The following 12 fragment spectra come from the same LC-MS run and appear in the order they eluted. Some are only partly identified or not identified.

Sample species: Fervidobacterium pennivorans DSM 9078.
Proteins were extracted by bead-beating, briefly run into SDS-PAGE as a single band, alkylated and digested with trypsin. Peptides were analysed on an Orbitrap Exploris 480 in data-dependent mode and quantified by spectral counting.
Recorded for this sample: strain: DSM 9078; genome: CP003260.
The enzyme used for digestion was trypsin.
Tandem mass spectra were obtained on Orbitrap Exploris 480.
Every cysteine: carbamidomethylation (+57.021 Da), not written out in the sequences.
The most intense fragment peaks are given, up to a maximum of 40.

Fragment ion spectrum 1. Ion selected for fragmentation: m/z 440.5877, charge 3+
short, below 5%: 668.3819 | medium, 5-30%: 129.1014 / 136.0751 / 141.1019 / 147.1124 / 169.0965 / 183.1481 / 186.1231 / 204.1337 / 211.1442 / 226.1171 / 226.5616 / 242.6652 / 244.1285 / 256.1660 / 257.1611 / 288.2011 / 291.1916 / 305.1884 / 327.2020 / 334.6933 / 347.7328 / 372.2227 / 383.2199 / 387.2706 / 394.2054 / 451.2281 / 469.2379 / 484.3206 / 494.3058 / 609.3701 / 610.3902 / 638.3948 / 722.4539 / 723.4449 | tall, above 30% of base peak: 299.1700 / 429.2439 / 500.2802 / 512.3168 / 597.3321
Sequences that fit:
* KTITDTSSVIVR 0.45
* TFQAIRIEVNK selected as M+1 0.05
The fragments do not clearly separate these candidates.
Neutral mass: 1318.741 Da
Fragment annotation under the best match: {"387.2706": "y3", "257.1611": "y2-NH3", "372.2227": "y7-H2O 2+"}

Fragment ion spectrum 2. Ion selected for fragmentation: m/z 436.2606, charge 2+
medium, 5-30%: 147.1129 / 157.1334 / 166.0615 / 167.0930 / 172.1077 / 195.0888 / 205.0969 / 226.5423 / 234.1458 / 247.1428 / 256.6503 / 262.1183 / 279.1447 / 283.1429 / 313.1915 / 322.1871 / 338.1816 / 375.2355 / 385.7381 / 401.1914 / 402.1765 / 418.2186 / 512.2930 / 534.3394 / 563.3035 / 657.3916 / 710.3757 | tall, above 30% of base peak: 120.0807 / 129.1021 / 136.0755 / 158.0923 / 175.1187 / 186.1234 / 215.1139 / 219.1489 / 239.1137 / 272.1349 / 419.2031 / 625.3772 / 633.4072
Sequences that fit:
* FVIHSIR 0.55
* THVVFLR 0.05
The fragments do not clearly separate these candidates.
Neutral mass: 870.507 Da
Fragment annotation under the best match: {"175.1187": "y1", "375.2355": "y3", "512.2930": "y4", "256.6503": "y4 2+", "625.3772": "y5", "313.1915": "y5 2+", "247.1428": "b2", "158.0923": "y1-NH3", "219.1489": "a2", "338.1816": "int(IHS)", "120.0807": "imm. F"}

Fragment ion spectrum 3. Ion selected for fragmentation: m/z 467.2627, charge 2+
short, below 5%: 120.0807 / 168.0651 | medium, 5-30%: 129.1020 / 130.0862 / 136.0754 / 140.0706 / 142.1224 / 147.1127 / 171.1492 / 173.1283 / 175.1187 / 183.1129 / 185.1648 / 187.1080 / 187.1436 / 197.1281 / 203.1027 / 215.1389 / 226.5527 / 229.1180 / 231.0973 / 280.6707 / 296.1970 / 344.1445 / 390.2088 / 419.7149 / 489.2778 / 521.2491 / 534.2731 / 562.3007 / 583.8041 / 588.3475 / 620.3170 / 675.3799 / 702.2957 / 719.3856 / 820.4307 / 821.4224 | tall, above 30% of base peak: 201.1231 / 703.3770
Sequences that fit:
* ITVVGTGMR 0.95
Chemical formula: C39H72N12O12S; Precursor mass error: -0.5 ppm; Intensity explained: 25%; Backbone bonds with an ion: 5 of 8; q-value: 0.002; Protein: Aspartokinase (Ferpe_0314, H9UAB2); Neutral mass: 932.511 Da; Order not fixed by the main ion series: G5-M8
Fragment annotation: {"175.1187": "y1", "521.2491": "y5", "620.3170": "y6", "719.3856": "y7", "820.4307": "y8", "215.1389": "b2", "197.1281": "b2-H2O", "296.1970": "b3-H2O", "187.1436": "a2"}
Apparently also in the isolation window: DLDVVTNR [z=2] - b2 229.1180, b3 344.1445, y3 390.2088, y4 489.2778, y5 588.3475, y6 703.3770

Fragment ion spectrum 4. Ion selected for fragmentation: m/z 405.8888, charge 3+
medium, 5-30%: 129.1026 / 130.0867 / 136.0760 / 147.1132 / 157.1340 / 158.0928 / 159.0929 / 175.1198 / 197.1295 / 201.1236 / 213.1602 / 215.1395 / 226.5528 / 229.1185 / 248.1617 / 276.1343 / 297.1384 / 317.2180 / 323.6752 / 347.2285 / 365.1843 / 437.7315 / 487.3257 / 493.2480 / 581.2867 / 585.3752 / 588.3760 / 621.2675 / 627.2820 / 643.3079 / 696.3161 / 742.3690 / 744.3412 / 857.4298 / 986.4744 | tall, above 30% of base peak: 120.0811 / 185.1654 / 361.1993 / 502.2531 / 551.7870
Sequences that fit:
* IVELDREWR 0.95
Chemical formula: C54H86N16O16; Precursor mass error: +3.1 ppm; Intensity explained: 58%; Backbone bonds with an ion: 6 of 8; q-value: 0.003; Protein: Serine--tRNA ligase (serS, H9U9M1); Neutral mass: 1214.645 Da; Order not fixed by the main ion series: L4-D5, R6-E7
Fragment annotation: {"175.1198": "y1", "361.1993": "y2", "323.6752": "y4 2+", "437.7315": "y6 2+", "502.2531": "y7 2+", "551.7870": "y8 2+", "213.1602": "b2", "158.0928": "y1-NH3", "744.3412": "y5-NH3", "857.4298": "y6-NH3", "986.4744": "y7-NH3", "493.2480": "y7-H2O 2+", "185.1654": "a2", "201.1236": "int(VE-CO)", "229.1185": "int(VE)", "159.0929": "imm. W"}

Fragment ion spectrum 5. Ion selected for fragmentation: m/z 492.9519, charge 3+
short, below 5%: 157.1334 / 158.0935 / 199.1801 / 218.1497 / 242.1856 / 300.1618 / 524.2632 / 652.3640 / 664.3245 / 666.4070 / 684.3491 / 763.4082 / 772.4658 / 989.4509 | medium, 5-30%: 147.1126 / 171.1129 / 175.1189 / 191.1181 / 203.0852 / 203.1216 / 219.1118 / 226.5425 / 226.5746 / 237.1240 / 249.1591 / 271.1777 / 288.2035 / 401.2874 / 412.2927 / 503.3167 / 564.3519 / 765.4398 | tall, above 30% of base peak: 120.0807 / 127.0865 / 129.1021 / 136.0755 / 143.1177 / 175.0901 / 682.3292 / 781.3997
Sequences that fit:
* NQLQVTYIELKK 0.25
Neutral mass: 1475.834 Da
Fragment annotation: {"147.1126": "y1", "129.1021": "y1-H2O", "136.0755": "imm. Y"}

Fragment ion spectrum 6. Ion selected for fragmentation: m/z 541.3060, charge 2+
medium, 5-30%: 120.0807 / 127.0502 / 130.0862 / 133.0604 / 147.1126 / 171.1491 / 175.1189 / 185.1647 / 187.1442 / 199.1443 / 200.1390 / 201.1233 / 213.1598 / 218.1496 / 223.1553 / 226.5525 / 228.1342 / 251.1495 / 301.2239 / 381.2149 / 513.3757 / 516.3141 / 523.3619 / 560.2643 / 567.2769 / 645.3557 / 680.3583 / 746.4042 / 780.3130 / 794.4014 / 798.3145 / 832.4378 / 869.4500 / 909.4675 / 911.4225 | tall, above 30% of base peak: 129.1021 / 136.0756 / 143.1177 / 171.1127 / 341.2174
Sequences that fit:
* IVEWNVPPK 0.45
Neutral mass: 1080.597 Da
Fragment annotation: {"147.1126": "y1", "341.2174": "y3", "869.4500": "y7", "213.1598": "b2", "129.1021": "y1-H2O", "130.0862": "y1-NH3", "185.1647": "a2"}
Apparently also in the isolation window: GIYTEIVER [z=2] - b2 171.1127, y1 175.1189, y4 516.3141, y5 645.3557, y6 746.4042, y7 909.4675

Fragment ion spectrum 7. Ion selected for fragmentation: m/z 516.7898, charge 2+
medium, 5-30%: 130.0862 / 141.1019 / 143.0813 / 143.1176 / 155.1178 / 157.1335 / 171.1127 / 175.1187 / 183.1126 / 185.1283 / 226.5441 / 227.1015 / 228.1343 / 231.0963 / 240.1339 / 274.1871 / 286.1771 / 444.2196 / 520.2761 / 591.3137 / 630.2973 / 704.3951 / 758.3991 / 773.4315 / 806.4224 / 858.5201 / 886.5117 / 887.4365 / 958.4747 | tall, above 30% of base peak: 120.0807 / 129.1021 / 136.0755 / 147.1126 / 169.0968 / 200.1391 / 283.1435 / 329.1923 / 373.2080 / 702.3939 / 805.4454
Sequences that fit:
* NLTIAFPEK 0.98
Chemical formula: C48H77N11O14; Precursor mass error: -0.1 ppm; Intensity explained: 47%; Backbone bonds with an ion: 6 of 8; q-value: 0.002; Protein: ATPase component of ABC transporters with duplicated ATPase domain (Ferpe_1307, H9UCZ1); Neutral mass: 1031.565 Da; Order not fixed by the main ion series: N1-L2, P7-E8
Fragment annotation: {"147.1126": "y1", "373.2080": "y3", "520.2761": "y4", "591.3137": "y5", "704.3951": "y6", "805.4454": "y7", "228.1343": "b2", "129.1021": "y1-H2O", "130.0862": "y1-NH3", "200.1391": "a2", "286.1771": "int(TIA)", "120.0807": "imm. F"}
Apparently also in the isolation window: FYPALAEKWDGPR [z=3] - y1 175.1187, y3 329.1923, y4 444.2196, y5 630.2973, y6 758.3991, y7 887.4365, y8 958.4747

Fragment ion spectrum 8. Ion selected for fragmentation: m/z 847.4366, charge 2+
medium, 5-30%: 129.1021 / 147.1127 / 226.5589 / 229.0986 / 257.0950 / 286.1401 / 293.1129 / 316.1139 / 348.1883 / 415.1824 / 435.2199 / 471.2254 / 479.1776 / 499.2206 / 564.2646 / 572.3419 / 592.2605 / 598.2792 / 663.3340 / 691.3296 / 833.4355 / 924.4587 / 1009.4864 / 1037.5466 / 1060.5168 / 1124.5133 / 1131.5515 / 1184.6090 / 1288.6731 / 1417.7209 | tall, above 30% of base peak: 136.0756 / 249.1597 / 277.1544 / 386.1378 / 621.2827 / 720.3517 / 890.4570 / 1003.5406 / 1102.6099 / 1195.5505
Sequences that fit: not identified
Neutral mass: 1692.859 Da

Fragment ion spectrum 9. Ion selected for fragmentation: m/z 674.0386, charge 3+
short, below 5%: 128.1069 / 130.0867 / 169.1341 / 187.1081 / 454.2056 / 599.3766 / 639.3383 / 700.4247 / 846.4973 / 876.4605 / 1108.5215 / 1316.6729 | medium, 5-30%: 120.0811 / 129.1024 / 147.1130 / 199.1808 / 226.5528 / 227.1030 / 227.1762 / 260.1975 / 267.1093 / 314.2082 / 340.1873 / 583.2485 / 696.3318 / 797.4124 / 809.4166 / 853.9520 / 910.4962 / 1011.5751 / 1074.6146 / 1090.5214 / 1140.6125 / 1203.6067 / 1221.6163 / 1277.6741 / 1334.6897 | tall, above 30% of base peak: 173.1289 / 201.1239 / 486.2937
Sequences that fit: unidentified
Neutral mass: 2019.094 Da

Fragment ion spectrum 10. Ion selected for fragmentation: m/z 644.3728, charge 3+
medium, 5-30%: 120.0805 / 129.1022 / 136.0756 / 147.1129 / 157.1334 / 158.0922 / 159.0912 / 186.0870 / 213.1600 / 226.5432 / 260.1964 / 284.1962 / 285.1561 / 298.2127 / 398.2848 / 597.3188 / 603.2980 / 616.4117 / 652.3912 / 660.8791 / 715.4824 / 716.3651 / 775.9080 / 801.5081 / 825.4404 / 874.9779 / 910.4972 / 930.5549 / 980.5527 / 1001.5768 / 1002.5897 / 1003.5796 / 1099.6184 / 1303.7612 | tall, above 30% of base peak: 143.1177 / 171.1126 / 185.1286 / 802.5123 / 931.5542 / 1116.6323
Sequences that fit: unknown
Neutral mass: 1930.097 Da

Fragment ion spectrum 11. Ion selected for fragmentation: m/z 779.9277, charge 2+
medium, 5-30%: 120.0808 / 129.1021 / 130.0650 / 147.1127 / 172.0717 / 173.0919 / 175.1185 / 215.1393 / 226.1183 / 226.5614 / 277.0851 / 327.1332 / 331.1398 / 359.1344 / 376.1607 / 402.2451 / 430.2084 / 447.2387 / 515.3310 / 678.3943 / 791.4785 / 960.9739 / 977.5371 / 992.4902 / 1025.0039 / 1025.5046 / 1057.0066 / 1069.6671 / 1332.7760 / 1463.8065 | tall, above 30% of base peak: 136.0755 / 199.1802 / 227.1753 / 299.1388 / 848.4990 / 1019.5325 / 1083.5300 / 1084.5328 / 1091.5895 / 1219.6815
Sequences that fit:
* YYYPNTVTILAIK 0.50
Neutral mass: 1557.841 Da
Fragment annotation: {"147.1127": "y1", "1069.6671": "y10", "327.1332": "b2", "129.1021": "y1-H2O", "299.1388": "a2", "136.0755": "imm. Y"}
Apparently also in the isolation window: ILEDEM(+15.99)EMLKNEGLYINIR [z=3] - y1 175.1185, b2 227.1753, y3 402.2451, y4 515.3310, y5 678.3943, y6 791.4785, y7 848.4990, y8 977.5371, y9 1091.5895, y10 1219.6815, y12 1463.8065

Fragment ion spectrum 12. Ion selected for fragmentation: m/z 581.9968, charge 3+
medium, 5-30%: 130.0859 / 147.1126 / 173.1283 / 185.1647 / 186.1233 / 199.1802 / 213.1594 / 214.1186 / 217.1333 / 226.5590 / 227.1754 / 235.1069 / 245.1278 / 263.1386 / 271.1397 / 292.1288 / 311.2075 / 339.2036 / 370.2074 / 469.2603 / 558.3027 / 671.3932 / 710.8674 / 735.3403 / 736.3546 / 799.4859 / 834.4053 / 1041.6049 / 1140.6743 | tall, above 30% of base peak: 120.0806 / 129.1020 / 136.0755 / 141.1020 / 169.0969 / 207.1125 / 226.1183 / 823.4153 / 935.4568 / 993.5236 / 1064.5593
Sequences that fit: not identified
Neutral mass: 1742.969 Da